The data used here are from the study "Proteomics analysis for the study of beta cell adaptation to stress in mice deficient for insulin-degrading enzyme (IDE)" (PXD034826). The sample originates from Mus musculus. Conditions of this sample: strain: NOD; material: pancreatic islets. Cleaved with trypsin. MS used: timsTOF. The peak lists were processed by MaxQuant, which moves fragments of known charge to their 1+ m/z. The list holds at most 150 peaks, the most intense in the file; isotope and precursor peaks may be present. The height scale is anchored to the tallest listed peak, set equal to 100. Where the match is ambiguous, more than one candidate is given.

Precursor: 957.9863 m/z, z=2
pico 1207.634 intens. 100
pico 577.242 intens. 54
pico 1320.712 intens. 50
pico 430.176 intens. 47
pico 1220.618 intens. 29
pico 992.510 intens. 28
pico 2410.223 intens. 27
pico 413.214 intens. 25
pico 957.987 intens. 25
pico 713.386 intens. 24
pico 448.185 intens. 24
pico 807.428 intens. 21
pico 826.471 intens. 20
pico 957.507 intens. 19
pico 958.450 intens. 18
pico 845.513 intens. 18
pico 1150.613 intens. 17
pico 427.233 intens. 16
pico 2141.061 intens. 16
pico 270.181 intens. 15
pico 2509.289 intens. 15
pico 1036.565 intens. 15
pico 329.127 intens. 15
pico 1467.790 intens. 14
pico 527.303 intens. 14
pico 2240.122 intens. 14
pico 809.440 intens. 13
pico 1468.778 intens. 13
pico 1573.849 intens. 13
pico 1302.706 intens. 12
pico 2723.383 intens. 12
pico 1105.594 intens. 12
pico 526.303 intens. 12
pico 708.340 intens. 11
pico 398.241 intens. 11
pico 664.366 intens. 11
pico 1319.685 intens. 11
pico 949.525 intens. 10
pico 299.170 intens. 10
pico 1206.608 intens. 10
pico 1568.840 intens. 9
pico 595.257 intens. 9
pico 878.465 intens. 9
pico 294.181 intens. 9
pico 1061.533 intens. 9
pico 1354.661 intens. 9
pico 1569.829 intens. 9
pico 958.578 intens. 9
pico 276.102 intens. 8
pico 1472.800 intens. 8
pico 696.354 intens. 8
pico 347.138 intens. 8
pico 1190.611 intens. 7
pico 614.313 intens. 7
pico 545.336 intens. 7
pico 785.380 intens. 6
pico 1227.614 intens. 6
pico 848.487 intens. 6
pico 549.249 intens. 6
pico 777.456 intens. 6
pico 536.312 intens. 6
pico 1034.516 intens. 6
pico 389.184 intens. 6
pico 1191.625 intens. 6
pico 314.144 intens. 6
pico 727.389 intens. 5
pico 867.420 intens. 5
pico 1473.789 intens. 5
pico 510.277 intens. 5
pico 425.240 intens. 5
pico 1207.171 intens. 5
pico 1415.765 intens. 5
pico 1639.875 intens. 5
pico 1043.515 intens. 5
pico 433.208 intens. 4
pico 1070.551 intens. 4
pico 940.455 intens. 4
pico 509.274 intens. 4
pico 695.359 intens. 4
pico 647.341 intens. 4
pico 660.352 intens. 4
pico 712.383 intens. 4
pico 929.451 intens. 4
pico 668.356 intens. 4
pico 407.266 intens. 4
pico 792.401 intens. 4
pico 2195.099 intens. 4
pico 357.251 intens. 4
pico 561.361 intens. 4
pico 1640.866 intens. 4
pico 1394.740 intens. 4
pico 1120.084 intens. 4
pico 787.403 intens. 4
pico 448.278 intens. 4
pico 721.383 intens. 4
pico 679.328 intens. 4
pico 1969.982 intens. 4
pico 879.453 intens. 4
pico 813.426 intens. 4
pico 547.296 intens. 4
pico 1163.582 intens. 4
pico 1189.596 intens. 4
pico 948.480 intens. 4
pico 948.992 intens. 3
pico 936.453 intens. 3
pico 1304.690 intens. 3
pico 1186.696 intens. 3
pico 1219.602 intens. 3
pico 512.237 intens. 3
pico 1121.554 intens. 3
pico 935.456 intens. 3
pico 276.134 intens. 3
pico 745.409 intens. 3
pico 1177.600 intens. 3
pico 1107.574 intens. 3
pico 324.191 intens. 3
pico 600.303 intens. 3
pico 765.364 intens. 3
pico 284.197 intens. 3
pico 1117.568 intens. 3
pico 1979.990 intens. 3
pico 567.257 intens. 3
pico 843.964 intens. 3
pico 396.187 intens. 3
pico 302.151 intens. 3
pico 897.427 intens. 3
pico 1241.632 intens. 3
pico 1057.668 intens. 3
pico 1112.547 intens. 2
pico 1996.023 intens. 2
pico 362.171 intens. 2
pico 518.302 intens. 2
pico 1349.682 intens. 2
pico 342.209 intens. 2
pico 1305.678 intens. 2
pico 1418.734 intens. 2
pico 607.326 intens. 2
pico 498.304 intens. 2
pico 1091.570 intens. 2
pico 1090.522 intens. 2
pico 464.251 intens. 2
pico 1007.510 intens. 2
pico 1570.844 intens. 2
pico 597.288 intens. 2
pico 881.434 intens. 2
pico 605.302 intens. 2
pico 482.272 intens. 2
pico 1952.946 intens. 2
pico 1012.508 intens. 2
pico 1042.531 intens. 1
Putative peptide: (cam)-M(ox)AATFIGNSTAIQELFK (75%)
Precursor neutral mass: 1913.958 Da
Annotation: 1207.634 -> y(11)+; 577.242 -> b(5)-H2O+; 1320.712 -> y(12)+; 430.176 -> b(4)-H2O+; 957.987 -> parent++; 448.185 -> b(4)+; 1150.613 -> y(10)+; 1036.565 -> y(9)+; 329.127 -> b(3)-H2O+; 1467.790 -> y(13)+; 1302.706 -> y(12)-H2O+; 708.340 -> b(6)+; 664.366 -> y(5)+; 949.525 -> y(8)+; 1568.840 -> y(14)+; 595.257 -> b(5)+; 294.181 -> y(2)+; 276.102 -> b(2)+; 347.138 -> b(3)+; 1190.611 -> y(11)-NH3+; 848.487 -> y(7)+; 777.456 -> y(6)+; 536.312 -> y(4)+; 510.277 -> y(9)-NH3++; 1639.875 -> y(15)+; 647.341 -> y(5)-NH3+; 407.266 -> y(3)+; 1640.866 -> y(15)+ isotope; 765.364 -> b(7)+; 567.257 -> a(5)+; 518.302 -> y(4)-H2O+